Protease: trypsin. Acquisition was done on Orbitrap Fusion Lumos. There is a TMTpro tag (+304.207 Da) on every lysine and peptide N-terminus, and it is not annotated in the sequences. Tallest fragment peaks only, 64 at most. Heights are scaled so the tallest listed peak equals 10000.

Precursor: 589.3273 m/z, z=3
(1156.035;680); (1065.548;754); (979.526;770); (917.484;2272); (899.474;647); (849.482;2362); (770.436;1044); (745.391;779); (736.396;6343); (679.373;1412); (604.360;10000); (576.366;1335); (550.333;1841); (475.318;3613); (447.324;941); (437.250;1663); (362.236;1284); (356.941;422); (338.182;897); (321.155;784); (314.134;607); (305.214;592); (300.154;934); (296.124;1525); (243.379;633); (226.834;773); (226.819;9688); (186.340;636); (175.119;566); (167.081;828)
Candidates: {"GLEPSELGELVYR": "99%"}
Monoisotopic mass: 1764.9583 Da
Precursor mass error: +1.0 ppm
Explained intensity: 73%
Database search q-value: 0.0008
Stretches of unproven order: S5-E6
Explained peaks:
m/z 604.360: b3
m/z 736.396: y6
m/z 475.318: b2
m/z 849.482: y7
m/z 917.484: b6
m/z 550.333: y4
m/z 437.250: y3
m/z 296.124: int(EPS-H2O)
m/z 679.373: y5
m/z 576.366: a3
m/z 362.236: b1
m/z 770.436: b5-H2O
m/z 447.324: a2
m/z 300.154: int(ELG)
m/z 338.182: y2
m/z 321.155: y2-NH3
m/z 1065.548: y9
m/z 899.474: b6-H2O
m/z 314.134: int(EPS)
m/z 305.214: tag ion
m/z 175.119: y1